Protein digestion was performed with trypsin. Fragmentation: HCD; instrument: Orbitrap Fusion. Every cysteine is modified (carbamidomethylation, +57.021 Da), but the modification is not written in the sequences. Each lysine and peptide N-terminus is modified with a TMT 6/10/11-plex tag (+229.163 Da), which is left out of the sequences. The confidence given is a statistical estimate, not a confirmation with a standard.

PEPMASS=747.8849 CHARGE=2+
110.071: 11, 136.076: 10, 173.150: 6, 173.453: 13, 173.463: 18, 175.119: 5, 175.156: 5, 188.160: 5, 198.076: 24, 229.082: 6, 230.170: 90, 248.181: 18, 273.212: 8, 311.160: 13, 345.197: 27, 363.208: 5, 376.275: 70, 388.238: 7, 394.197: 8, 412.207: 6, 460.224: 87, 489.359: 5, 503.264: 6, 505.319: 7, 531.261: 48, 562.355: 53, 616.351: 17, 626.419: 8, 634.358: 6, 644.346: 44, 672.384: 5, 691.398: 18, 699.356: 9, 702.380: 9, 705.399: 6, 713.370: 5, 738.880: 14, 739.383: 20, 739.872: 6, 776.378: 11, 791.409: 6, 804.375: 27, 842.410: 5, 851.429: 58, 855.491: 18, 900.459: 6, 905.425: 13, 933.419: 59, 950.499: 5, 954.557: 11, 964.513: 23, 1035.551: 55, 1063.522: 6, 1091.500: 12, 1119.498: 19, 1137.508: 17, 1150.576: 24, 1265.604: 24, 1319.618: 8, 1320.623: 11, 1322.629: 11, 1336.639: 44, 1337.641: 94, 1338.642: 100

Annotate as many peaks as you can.
- 376.28: y1
- 562.36: y2
- 691.40: y3
- 851.43: y4
- 964.51: y5
- 1035.55: y6
- 1150.58: y7
- 345.20: b1
- 460.22: b2
- 531.26: b3
- 644.35: b4
- 804.38: b5
- 933.42: b6
- 1119.50: b7
- 503.26: a3
- 616.35: a4
- 776.38: a5
- 905.43: a6
- 1091.50: a7
- 738.88: parent-H2O²⁺
- 230.17: intact tag
- 739.38: parent-H2O²⁺ M+1

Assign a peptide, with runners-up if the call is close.
1) DDAICEWK | 99%